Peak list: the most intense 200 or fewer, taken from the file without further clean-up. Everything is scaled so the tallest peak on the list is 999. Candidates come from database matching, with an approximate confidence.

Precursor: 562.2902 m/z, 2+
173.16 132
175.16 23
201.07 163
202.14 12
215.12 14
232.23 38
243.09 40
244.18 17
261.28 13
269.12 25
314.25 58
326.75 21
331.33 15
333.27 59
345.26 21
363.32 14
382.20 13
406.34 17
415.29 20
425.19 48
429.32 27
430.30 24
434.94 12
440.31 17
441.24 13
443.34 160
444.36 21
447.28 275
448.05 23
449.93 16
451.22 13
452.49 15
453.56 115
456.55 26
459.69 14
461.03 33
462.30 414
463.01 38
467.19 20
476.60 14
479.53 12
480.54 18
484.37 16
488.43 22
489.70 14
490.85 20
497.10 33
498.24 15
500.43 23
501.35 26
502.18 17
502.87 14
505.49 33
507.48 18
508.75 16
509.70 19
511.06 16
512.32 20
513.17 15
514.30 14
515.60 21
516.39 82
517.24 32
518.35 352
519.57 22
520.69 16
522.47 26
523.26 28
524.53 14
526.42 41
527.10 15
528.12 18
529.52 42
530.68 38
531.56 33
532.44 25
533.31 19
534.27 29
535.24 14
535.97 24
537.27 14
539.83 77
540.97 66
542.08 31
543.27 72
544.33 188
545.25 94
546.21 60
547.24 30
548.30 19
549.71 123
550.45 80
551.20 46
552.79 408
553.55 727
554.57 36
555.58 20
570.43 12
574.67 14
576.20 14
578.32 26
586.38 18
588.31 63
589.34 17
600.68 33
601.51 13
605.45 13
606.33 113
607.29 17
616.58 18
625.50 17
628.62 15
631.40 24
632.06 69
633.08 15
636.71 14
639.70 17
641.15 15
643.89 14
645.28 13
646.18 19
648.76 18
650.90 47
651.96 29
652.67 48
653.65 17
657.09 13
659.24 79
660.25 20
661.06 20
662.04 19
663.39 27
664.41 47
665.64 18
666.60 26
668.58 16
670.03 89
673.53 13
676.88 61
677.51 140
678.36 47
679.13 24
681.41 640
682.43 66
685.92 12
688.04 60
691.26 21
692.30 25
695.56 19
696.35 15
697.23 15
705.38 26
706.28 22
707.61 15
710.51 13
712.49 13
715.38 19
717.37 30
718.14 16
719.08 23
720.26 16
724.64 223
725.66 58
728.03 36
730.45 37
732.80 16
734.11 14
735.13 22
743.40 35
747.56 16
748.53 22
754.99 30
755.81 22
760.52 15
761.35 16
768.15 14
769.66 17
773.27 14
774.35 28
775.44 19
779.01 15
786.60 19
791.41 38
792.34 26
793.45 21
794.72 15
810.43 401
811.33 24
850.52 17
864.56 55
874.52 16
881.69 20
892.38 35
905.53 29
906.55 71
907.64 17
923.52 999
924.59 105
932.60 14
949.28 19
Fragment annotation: y1 175.16; y2 232.23; y3 333.27; y4 447.28; y5 518.35; y6 681.41; y7 810.43; y8 923.52; y8 2+ 462.30; b2 201.07; b3 314.25; b4 443.34; b5 606.33; b6 677.51; b7 791.41; y4-H2O 429.32; y6-H2O 663.39; y6-NH3 664.41; y8-H2O 905.53; b5-H2O 588.31; a2 173.16; a4 415.29; precursor-H2O 2+ 553.55; b4 M+1 444.36; b5-H2O M+1 589.34; b5 M+1 607.29; b6 M+1 678.36; y6 M+1 682.43; y7 M+1 811.33; y8 M+1 924.59
Matches: {"TVLEYANTGR": 0.99}
Modifications: none
Chemical formula: C48H78N14O17
Error: -1.0 ppm
Matched intensity: 50%
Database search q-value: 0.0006
Measured neutral mass: 1122.566 Da
Order not shown by the fragments: T1-V2

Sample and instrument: The sample derives from Magallana gigas. Sample conditions: material: gill mitochondria. The peptides result from digestion with trypsin. Peptide fragmentation: CID. Fragment m/z values are accurate only to about 0.5.